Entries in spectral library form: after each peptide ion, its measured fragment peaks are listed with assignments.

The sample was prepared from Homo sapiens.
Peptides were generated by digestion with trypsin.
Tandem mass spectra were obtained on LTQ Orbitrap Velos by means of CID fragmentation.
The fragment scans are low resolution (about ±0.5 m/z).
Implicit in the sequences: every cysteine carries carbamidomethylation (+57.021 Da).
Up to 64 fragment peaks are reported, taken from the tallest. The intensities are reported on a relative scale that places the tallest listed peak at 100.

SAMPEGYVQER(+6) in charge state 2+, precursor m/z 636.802
<peaks>
mass=227.13;height=2
mass=245.12;height=3
mass=310.32;height=1
mass=438.28;height=3 "y3"
mass=474.46;height=1
mass=483.05;height=2
mass=489.99;height=3
mass=490.84;height=7
mass=492.26;height=100 "y8 2+"
mass=493.25;height=3
mass=516.16;height=1 "b5"
mass=537.30;height=7 "y4"
mass=548.78;height=1
mass=555.23;height=1 "b6-H2O"
mass=556.50;height=2
mass=557.76;height=32 "y9 2+"
mass=700.30;height=4 "y5"
mass=736.19;height=2 "b7"
mass=757.33;height=13 "y6"
mass=758.36;height=5 "y6 M+1"
mass=886.34;height=5 "y7"
mass=887.44;height=2 "y7 M+1"
mass=980.45;height=2
mass=982.43;height=3
mass=983.40;height=29 "y8"
mass=984.37;height=13 "y8 M+1"
mass=985.37;height=2
</peaks>
Confidence: 99%

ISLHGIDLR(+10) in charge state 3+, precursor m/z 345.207
<peaks>
mass=170.15;height=2
mass=171.13;height=2
mass=172.28;height=2
mass=173.18;height=4
mass=192.08;height=2
mass=192.80;height=3
mass=199.13;height=2
mass=201.11;height=4 "b2"
mass=202.01;height=2
mass=215.13;height=3
mass=217.06;height=4
mass=230.21;height=2
mass=236.44;height=37
mass=237.18;height=7
mass=243.22;height=3
mass=245.20;height=2
mass=255.19;height=5
mass=256.25;height=3
mass=257.27;height=3
mass=269.16;height=3
mass=271.13;height=4
mass=272.23;height=6
mass=273.25;height=2
mass=280.83;height=3
mass=284.24;height=2
mass=285.27;height=5
mass=286.15;height=8
mass=287.27;height=3
mass=289.25;height=3
mass=292.36;height=2
mass=297.31;height=14
mass=298.27;height=31 "y2"
mass=299.24;height=6
mass=300.21;height=7
mass=301.28;height=6
mass=302.30;height=4
mass=304.24;height=4
mass=309.40;height=3
mass=310.40;height=4
mass=314.36;height=2
mass=315.36;height=5
mass=317.00;height=7
mass=318.30;height=5
mass=320.21;height=2
mass=329.29;height=5
mass=360.87;height=8
mass=368.89;height=4
mass=399.57;height=2
mass=400.27;height=2
mass=413.33;height=4 "y3"
mass=416.60;height=5
mass=417.38;height=27 "y7 2+"
mass=451.55;height=3
mass=452.38;height=2
mass=460.63;height=100 "y8 2+"
mass=461.36;height=46
mass=465.66;height=7
mass=466.34;height=2
mass=536.21;height=5
mass=560.34;height=4
mass=583.36;height=6 "y5"
mass=623.27;height=15
mass=624.27;height=4
mass=625.27;height=2
</peaks>
Confidence: 95%

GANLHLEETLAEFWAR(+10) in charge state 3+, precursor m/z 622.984
<peaks>
mass=256.33;height=14 "y2"
mass=442.26;height=56 "y3"
mass=443.31;height=12 "y3 M+1"
mass=474.63;height=12
mass=478.11;height=13
mass=484.01;height=13
mass=493.31;height=11 "b5"
mass=494.55;height=11
mass=504.16;height=9
mass=516.80;height=13
mass=519.16;height=12
mass=525.98;height=19
mass=526.97;height=11
mass=529.48;height=9
mass=530.93;height=70 "b10-H2O 2+"
mass=531.86;height=13
mass=532.56;height=9
mass=534.35;height=16
mass=539.07;height=10
mass=539.94;height=64 "b10 2+"
mass=540.80;height=17
mass=558.19;height=13
mass=561.53;height=11
mass=566.47;height=31 "b11-H2O 2+ or y9 2+"
mass=575.37;height=70 "b11 2+"
mass=576.37;height=20
mass=581.37;height=14
mass=583.62;height=11
mass=585.31;height=10
mass=587.24;height=11
mass=588.30;height=25 "b6-H2O"
mass=589.31;height=85 "y4"
mass=590.16;height=18 "y4 M+1"
mass=596.18;height=11
mass=640.14;height=17 "b12 2+"
mass=640.87;height=16
mass=696.48;height=10
mass=698.30;height=9
mass=704.74;height=15
mass=713.59;height=44 "b13 2+"
mass=714.34;height=11
mass=715.15;height=11
mass=718.28;height=99 "y5"
mass=719.35;height=38 "y5 M+1"
mass=720.48;height=18
mass=740.31;height=13
mass=786.11;height=11
mass=787.56;height=9
mass=788.44;height=12
mass=789.37;height=100 "y6"
mass=790.36;height=39 "y6 M+1"
mass=791.45;height=15
mass=792.52;height=17
mass=806.57;height=32 "b14 2+"
mass=807.90;height=14
mass=819.86;height=9
mass=820.74;height=14
mass=842.05;height=37 "b15 2+"
mass=843.26;height=27
mass=865.63;height=9
mass=948.55;height=9
mass=965.21;height=12
mass=966.40;height=13
mass=1060.56;height=9
</peaks>
Confidence: 99%

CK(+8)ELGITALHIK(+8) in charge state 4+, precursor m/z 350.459
<peaks>
mass=137.17;height=9
mass=143.07;height=14
mass=145.08;height=21
mass=171.13;height=10
mass=173.04;height=17
mass=185.13;height=10
mass=187.14;height=10
mass=211.16;height=15
mass=223.22;height=9
mass=239.07;height=10
mass=242.18;height=11
mass=243.11;height=9
mass=247.41;height=18
mass=256.26;height=93
mass=259.34;height=11
mass=263.33;height=10
mass=268.35;height=33
mass=270.22;height=16 "b4 2+"
mass=276.08;height=20
mass=279.15;height=14
mass=281.87;height=17
mass=284.83;height=58
mass=287.33;height=11
mass=288.16;height=11
mass=290.20;height=22
mass=291.24;height=9
mass=292.29;height=9
mass=294.28;height=9
mass=295.36;height=26
mass=298.60;height=15 "b5 2+"
mass=304.18;height=10
mass=305.23;height=21
mass=306.17;height=17
mass=314.33;height=12
mass=315.30;height=30
mass=316.28;height=16
mass=318.56;height=16
mass=322.27;height=14
mass=323.51;height=22
mass=324.48;height=12
mass=325.29;height=10
mass=393.38;height=10
mass=402.40;height=44 "y7 2+"
mass=405.22;height=28 "y3"
mass=422.07;height=31
mass=423.27;height=12
mass=424.17;height=10
mass=425.40;height=12
mass=426.25;height=31 "b3"
mass=430.94;height=100 "y8 2+"
mass=431.81;height=11
mass=445.29;height=18
mass=461.39;height=12
mass=467.53;height=9
mass=518.29;height=83 "y4"
mass=519.29;height=20 "y4 M+1"
mass=539.25;height=12 "b4"
mass=578.32;height=11
mass=579.26;height=11 "b5-NH3"
mass=589.33;height=20 "y5"
mass=590.32;height=13
mass=596.22;height=39 "b5"
mass=597.28;height=9 "b5 M+1"
mass=690.39;height=29 "y6"
</peaks>
Confidence: 99%